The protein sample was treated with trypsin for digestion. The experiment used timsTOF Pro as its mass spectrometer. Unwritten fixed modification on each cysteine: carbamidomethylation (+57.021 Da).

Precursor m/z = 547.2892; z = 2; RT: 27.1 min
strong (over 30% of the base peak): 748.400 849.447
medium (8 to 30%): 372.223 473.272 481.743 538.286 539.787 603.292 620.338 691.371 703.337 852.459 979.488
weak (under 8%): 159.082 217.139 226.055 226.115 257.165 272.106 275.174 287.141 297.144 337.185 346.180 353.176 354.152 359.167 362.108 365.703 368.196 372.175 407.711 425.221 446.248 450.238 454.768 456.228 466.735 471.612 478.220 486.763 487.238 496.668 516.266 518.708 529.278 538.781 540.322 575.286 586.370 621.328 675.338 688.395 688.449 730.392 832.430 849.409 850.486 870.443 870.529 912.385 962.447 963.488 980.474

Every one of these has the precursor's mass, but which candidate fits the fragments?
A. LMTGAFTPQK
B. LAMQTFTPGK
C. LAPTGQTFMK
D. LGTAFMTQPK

Best fit: A
Count the b and y ions that match: 10 for A, 1 for B, 2 for C and 3 for D.

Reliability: very high, 99%
Fragment annotation: 275.174 [y2]; 372.223 [y3]; 473.272 [y4]; 620.338 [y5]; 691.371 [y6]; 748.400 [y7]; 849.447 [y8]; 425.221 [y8++]; 980.474 [y9]; 346.180 [b3]; 337.185 [y6-H2O++]; 730.392 [y7-H2O]; 365.703 [y7-H2O++]; 832.430 [y8-NH3]; 481.743 [y9-H2O++]; 456.228 [b5-H2O]; 603.292 [b6-H2O]; 217.139 [a2]; 538.286 [parent-H2O++]; 538.781 [parent-NH3++]